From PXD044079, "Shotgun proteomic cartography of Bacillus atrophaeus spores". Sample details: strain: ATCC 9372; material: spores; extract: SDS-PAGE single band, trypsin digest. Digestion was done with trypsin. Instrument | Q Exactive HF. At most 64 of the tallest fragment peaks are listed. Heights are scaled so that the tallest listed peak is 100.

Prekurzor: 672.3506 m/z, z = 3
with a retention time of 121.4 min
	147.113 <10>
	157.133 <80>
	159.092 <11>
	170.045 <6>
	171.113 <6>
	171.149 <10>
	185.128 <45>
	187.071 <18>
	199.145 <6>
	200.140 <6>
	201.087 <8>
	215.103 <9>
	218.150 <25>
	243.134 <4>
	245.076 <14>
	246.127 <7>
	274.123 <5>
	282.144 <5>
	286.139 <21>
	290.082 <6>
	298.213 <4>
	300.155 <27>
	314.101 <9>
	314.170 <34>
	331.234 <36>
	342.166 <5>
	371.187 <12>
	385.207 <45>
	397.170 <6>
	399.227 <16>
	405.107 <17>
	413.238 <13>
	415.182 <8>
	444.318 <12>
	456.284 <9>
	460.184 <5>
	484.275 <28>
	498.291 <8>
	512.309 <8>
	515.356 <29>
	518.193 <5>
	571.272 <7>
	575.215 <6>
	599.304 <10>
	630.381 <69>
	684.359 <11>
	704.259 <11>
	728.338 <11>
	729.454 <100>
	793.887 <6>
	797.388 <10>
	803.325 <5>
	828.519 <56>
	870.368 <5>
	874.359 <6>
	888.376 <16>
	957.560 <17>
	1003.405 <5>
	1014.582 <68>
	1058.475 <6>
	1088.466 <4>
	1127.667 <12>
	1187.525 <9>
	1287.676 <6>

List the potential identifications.
AIEAVDEC(+57.02)LGEVVDAIIAK (prob. 99%)

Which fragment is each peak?
m/z 147.11: y1
m/z 157.13: a2
m/z 171.11: internal-AV
m/z 171.15: internal-VV-CO
m/z 185.13: b2
m/z 187.07: internal-GE
m/z 199.15: internal-VV
m/z 200.14: y2-H2O
m/z 201.09: internal-EA
m/z 215.10: internal-VD
m/z 218.15: y2
m/z 243.13: internal-IE
m/z 245.08: internal-DE
m/z 246.13: internal-C(+57.02)L-CO
m/z 274.12: internal-C(+57.02)L
m/z 282.14: internal-EAV-H2O
m/z 286.14: internal-AVD
m/z 290.08: internal-EC(+57.02)
m/z 298.21: internal-AII
m/z 300.16: internal-EAV
m/z 314.17: b3
m/z 331.23: y3
m/z 385.21: b4
m/z 399.23: internal-LGEV
m/z 405.11: internal-DEC(+57.02)
m/z 413.24: internal-IEAV
m/z 415.18: internal-EAVD
m/z 444.32: y4
m/z 456.28: a5
m/z 460.18: internal-EC(+57.02)LG
m/z 484.28: b5
m/z 515.36: y5
m/z 518.19: internal-DEC(+57.02)L
m/z 599.30: b6
m/z 630.38: y6
m/z 728.34: b7
m/z 729.45: y7
m/z 828.52: y8
m/z 870.37: b8-H2O
m/z 888.38: b8
m/z 957.56: y9
m/z 1014.58: y10
m/z 1058.48: b10
m/z 1127.67: y11
m/z 1187.53: b11

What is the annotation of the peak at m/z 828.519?
The peak at m/z 828.519 is the ion y8, which here means the last 8 residues (VVDAIIAK), charge 1+.

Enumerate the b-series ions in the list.
b2, b3, b4, b5, b6, b7, b8, b10 and b11.

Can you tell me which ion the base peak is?
m/z: 729.454 | Ion: y7 | Description: the last 7 residues (VDAIIAK), charge 1+

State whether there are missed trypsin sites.
None.